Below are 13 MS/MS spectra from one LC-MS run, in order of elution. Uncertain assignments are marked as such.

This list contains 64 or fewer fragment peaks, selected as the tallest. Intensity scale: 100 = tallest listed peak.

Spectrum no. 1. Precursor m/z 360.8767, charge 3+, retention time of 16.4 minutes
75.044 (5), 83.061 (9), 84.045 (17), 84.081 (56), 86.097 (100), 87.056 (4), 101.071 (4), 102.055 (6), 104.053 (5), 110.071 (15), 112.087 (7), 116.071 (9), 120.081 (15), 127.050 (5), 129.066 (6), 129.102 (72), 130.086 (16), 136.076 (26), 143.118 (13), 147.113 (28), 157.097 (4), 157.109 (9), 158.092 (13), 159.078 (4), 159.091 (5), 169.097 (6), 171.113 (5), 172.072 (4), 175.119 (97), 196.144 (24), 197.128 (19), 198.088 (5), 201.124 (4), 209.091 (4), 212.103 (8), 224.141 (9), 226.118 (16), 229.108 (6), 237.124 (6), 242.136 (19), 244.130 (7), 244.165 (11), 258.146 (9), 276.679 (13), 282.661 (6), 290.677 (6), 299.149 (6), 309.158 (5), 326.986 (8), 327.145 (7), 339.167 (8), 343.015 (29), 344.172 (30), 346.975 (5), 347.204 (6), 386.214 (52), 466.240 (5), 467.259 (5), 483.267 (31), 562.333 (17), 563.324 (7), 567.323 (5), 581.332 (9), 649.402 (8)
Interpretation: QLDKLPPNR [about even, 60%] or none of these [about even, 40%]
Peak annotations: 84.045 = immonium Q-NH3; 84.081 = immonium K-NH3; 86.097 = immonium L/I; 87.056 = immonium N; 101.071 = a1; 112.087 = immonium R-NH3; 157.109 = y1-H2O; 158.092 = y1-NH3; 175.119 = y1; 224.141 = b2-H2O; 242.136 = y4^2; 290.677 = b5-H2O^2; 309.158 = int(PPN); 339.167 = b3-H2O; 386.214 = y3; 466.240 = y4-NH3; 467.259 = b4-H2O; 483.267 = y4; 581.332 = b5-NH3

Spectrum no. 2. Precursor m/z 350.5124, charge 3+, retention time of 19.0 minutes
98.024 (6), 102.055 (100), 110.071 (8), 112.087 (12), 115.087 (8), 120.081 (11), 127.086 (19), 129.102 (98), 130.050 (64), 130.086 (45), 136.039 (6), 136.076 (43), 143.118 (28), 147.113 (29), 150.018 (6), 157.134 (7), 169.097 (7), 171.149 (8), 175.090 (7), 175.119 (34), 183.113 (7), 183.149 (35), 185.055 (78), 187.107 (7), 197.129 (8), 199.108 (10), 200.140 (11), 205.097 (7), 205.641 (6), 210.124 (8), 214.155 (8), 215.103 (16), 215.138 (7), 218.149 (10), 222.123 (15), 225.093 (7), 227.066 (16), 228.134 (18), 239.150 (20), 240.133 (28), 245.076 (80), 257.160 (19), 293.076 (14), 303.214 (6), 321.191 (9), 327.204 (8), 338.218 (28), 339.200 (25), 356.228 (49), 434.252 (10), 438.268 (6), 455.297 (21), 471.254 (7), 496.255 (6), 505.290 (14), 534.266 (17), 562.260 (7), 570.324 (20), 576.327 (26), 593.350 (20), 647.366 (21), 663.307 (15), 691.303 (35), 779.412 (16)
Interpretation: no reliable match

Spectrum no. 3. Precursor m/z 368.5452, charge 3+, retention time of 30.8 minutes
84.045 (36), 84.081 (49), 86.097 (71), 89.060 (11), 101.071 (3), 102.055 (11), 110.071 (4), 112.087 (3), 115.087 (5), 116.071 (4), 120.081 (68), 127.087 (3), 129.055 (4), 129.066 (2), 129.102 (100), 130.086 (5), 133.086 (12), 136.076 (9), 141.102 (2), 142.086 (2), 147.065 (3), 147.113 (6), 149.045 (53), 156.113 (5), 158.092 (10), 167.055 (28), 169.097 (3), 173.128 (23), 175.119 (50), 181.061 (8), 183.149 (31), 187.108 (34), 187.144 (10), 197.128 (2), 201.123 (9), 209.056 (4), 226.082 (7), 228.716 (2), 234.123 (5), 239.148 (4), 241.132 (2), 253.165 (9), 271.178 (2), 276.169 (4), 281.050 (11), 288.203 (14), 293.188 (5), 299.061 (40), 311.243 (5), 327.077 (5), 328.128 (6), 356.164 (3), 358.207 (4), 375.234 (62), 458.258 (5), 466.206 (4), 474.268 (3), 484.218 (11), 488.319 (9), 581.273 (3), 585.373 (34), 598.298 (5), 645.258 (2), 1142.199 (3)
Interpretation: ENFKPISIR [almost certain, 98%]
Calculated mass: 1102.6135 Da | Mass error: +0.3 ppm
Peak annotations: 84.045 = immonium E-H2O; 84.081 = immonium K-NH3; 86.097 = immonium L/I; 102.055 = a1; 112.087 = immonium R-NH3; 120.081 = immonium F; 158.092 = y1-NH3; 175.119 = y1; 226.082 = b2-H2O; 271.178 = y2-NH3; 288.203 = y2; 293.188 = y5^2; 358.207 = y3-NH3; 375.234 = y3; 488.319 = y4; 585.373 = y5; 598.298 = b5-H2O

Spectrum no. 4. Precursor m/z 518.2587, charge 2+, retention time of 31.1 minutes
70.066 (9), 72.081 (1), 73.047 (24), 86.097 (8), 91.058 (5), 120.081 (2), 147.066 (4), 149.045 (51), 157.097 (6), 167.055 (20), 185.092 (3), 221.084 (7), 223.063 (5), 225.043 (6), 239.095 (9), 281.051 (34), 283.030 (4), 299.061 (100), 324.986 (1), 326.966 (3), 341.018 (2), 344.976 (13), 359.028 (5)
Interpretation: no confident match

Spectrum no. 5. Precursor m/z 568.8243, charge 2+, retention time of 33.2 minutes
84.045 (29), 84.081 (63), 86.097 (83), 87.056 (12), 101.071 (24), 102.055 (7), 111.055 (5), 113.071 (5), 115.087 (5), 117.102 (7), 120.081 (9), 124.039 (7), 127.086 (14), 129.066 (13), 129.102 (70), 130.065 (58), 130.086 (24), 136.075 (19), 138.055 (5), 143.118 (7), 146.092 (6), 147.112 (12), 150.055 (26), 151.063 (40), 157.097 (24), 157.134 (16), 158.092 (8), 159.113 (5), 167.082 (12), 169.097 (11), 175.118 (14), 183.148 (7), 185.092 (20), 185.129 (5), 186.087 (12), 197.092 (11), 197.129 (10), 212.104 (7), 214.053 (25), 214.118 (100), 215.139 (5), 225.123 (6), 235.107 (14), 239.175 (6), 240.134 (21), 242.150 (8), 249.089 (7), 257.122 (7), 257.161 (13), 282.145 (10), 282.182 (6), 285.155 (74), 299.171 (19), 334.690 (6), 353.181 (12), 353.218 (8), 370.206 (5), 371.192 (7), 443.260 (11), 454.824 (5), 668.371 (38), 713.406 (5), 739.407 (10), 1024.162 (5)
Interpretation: VNAIAPGPIER [more likely than not, 70%] or none of these [less likely, 30%]
Peak annotations: 84.045 = immonium E-H2O; 86.097 = immonium L/I; 87.056 = immonium N; 102.055 = immonium E; 158.092 = y1-NH3; 175.118 = y1; 197.092 = b2-NH3; 214.118 = b2; 257.161 = a3; 282.182 = int(IAP); 285.155 = b3; 299.171 = int(NAI); 334.690 = y6^2; 353.218 = int(AIAP); 370.206 = y7^2; 668.371 = y6; 739.407 = y7

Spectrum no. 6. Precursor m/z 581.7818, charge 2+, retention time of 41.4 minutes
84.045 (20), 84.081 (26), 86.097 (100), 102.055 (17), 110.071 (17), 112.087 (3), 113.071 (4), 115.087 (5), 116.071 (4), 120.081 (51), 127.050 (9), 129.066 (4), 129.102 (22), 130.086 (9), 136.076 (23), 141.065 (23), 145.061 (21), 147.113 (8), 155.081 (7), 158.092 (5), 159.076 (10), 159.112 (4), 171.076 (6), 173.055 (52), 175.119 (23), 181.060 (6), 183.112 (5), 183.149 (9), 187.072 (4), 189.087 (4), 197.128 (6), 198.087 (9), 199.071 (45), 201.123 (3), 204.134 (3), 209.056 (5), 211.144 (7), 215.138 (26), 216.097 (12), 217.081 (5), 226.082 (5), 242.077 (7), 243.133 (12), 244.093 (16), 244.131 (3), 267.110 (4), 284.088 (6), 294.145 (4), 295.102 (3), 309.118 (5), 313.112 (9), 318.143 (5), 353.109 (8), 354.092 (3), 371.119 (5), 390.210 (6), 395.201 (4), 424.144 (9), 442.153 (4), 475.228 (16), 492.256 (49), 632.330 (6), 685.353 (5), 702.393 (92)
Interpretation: unassigned

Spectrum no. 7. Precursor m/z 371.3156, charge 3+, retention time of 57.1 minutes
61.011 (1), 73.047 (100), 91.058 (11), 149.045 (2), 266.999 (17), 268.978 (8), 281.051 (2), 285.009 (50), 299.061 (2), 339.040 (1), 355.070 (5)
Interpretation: no reliable match

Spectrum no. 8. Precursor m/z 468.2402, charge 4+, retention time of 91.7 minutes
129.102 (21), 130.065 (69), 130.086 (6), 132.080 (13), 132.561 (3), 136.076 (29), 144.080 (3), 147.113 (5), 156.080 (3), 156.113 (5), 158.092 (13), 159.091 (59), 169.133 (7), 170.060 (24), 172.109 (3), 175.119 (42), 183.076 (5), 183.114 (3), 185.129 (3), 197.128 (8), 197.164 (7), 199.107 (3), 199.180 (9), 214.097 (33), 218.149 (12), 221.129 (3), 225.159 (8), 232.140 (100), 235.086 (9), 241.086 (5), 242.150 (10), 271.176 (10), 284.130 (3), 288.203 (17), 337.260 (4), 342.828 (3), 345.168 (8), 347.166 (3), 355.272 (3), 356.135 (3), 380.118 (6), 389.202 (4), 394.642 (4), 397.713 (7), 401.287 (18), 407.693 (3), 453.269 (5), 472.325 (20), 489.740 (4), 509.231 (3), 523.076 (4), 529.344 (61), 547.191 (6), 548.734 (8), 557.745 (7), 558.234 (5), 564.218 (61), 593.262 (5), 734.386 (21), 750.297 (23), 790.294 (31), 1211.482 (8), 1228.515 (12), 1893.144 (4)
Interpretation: no confident match

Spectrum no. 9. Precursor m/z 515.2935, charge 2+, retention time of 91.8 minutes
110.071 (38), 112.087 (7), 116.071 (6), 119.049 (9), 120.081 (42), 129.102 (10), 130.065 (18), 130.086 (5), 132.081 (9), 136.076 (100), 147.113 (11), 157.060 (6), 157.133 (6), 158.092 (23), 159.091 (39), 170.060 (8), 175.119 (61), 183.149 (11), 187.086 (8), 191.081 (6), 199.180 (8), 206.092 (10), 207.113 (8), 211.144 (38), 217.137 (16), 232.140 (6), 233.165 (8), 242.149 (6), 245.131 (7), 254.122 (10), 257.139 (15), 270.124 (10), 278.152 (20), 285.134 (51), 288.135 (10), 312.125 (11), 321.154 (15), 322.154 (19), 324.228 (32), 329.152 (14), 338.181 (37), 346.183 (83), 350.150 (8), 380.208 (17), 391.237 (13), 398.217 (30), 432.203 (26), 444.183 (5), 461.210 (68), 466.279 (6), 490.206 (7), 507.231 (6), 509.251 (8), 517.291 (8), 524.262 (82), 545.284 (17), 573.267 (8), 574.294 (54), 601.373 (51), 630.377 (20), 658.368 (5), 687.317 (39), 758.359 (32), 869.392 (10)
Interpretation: EWIPLIMK [about even, 55%] or none of these [about even, 45%]
Peak annotations: 129.102 = y1-H2O; 130.086 = y1-NH3; 147.113 = y1; 159.091 = immonium W; 278.152 = y2; 288.135 = a2; 391.237 = y3; 601.373 = y5

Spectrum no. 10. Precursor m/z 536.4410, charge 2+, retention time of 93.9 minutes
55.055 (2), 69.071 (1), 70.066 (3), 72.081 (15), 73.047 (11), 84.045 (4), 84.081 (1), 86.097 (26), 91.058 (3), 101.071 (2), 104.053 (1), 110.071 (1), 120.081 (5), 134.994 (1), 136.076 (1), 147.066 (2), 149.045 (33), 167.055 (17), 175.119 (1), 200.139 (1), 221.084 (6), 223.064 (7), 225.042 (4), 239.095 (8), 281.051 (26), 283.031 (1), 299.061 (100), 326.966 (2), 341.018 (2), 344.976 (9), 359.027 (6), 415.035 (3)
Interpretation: not identified

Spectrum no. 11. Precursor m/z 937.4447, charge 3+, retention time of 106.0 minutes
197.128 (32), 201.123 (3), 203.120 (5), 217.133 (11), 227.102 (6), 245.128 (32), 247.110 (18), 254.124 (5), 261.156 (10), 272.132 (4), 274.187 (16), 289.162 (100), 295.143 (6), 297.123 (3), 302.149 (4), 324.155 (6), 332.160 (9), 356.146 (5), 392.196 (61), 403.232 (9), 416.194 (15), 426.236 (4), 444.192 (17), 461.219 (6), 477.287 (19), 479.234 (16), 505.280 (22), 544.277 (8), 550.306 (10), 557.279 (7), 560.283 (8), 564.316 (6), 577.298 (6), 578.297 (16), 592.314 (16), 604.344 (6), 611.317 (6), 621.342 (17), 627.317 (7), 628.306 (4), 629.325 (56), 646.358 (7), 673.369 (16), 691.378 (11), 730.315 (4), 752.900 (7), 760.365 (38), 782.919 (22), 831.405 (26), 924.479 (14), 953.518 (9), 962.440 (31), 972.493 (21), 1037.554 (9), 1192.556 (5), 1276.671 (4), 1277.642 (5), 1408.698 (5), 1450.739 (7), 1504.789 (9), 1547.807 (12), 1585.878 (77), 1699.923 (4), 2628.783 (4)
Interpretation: SGVTVNAICPGFIETEMVMAMPEEVR [highly likely, 90%]
Calculated mass: 2809.3159 Da | Mass error: -1.3 ppm
Peak annotations: 274.187 = y2; 302.149 = int(PGF); 356.146 = int(PEE); 403.232 = y3; 426.236 = b5-H2O; 544.277 = int(PGFIE); 611.317 = b7-H2O; 629.325 = b7; 760.365 = y6; 831.405 = y7; 924.479 = b10-H2O; 962.440 = y8; 1192.556 = y10

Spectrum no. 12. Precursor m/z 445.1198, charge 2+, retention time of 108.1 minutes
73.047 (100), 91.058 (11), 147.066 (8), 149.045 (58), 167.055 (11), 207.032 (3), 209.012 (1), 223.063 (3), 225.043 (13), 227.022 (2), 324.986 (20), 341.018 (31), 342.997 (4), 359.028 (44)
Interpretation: unassigned

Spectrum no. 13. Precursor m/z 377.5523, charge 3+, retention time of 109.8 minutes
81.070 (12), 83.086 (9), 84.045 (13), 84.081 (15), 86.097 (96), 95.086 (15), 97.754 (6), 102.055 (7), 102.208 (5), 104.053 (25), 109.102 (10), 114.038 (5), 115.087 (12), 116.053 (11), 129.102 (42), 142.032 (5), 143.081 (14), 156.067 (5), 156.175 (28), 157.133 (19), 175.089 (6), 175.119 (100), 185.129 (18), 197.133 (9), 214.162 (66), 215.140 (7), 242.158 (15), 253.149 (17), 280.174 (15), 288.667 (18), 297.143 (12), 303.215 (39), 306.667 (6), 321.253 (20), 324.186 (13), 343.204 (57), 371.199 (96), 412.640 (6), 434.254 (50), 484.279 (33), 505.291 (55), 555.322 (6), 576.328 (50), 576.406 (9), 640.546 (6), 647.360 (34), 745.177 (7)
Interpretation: AIIQEATEKK [less likely, 35%] or none of these [more likely than not, 65%]
Peak annotations: 86.097 = immonium L/I; 102.055 = immonium E; 129.102 = y1-H2O; 157.133 = a2; 185.129 = b2; 253.149 = y4^2; 288.667 = y5^2; 505.291 = y4; 576.328 = y5

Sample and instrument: The sample is from Priestia megaterium NBRC 15308 = ATCC 14581. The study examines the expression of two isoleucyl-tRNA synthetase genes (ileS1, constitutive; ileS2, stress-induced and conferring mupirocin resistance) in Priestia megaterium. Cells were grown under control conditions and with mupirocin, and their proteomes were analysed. Sample conditions: strain: NBRC 15308 (ATCC 14581). The sample was digested using trypsin. The experiment used Q Exactive as its mass spectrometer.